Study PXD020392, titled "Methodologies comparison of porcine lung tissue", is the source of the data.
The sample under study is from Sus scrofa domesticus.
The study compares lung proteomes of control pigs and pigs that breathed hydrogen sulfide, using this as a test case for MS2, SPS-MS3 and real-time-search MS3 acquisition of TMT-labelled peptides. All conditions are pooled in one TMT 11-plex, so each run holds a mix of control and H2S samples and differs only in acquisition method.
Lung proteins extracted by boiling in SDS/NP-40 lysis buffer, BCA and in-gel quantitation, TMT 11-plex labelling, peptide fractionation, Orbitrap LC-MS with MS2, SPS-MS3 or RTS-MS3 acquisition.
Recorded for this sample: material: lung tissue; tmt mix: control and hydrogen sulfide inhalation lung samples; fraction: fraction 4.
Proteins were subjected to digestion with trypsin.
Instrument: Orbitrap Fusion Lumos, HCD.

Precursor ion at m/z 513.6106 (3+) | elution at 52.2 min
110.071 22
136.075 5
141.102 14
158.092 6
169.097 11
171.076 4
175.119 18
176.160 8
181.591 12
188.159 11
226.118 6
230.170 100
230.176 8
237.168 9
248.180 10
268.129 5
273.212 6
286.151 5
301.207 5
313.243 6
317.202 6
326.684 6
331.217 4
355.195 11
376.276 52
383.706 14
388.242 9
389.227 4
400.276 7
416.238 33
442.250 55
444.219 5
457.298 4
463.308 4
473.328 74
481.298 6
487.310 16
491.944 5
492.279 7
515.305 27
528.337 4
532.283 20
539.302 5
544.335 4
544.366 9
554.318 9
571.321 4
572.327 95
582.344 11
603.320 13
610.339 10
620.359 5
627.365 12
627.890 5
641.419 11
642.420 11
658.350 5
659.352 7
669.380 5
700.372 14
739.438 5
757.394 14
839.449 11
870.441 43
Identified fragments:
175.119 → y1 +R
532.283 → y6
603.320 → y7 +A
700.372 → y8 +P
757.394 → y9 +G
870.441 → y10 +P[+15.9949]
416.238 → b2 +[+229.1629]-GE
515.305 → b3 +V
572.327 → b4 +G
669.380 → b5 +P
839.449 → b7 +P[+15.9949]G
158.092 → y1-NH3
286.151 → y3-NH3
554.318 → b4-H2O
388.242 → a2
487.310 → a3
226.118 → int. GPA
268.129 → int. GPP[+15.9949]
230.170 → intact tag
Best hit: [+229.1629]-GEVGPP[+15.9949]GPAGTAGAR (90%)
Modifications: a TMT 6/10/11-plex tag on the N-terminus and oxidation on P6; Theoretical neutral mass: 1537.8052 Da; Backbone bonds with an ion: 9 of 14; Measured neutral mass: 1537.810 Da